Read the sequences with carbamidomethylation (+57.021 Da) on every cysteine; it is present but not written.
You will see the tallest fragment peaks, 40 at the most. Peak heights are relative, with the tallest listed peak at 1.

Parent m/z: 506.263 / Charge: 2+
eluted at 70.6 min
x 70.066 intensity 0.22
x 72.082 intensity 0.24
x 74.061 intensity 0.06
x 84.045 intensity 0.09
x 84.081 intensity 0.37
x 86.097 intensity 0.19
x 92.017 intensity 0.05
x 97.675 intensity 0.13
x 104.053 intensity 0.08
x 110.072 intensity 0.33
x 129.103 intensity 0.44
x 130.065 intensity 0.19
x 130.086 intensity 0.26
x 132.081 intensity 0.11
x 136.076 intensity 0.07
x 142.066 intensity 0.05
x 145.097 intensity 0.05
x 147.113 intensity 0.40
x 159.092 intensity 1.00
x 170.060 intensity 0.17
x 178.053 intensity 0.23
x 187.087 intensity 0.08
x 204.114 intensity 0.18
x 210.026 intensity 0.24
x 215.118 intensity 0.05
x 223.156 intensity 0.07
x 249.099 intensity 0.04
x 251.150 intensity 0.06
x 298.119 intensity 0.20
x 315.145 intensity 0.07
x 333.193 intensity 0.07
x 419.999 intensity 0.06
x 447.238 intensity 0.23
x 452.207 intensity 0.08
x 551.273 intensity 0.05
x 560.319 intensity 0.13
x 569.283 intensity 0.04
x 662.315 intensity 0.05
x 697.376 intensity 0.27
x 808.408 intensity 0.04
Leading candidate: WQHIGGWK, probability 0.99
Molecular formula: C49H66N14O10
Theoretical neutral mass: 1010.5086 Da
Backbone bonds with an ion: 5 of 7
Precursor neutral mass: 1010.511 Da
Order taken from the database: W1-Q2
Peak assignments: 159.09 is imm. W, 129.10 is y1-H2O, 147.11 is y1, 84.08 is imm. K-NH3, 110.07 is imm. H, 697.38 is y6, 130.09 is y1-NH3, 447.24 is y4, 298.12 is b2-NH3, 86.10 is imm. L/I, 560.32 is y5, 84.05 is imm. Q-NH3, 452.21 is b3, 223.16 is int. HI-CO, 333.19 is y2, 315.15 is b2, 251.15 is int. HI, 808.41 is y7-NH3

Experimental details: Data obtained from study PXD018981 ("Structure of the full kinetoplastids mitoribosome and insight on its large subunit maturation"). Species in the dataset: Leishmania tarentolae and Trypanosoma cruzi cruzi. Digest: trypsin. How were the spectra acquired? On Q Exactive, using HCD.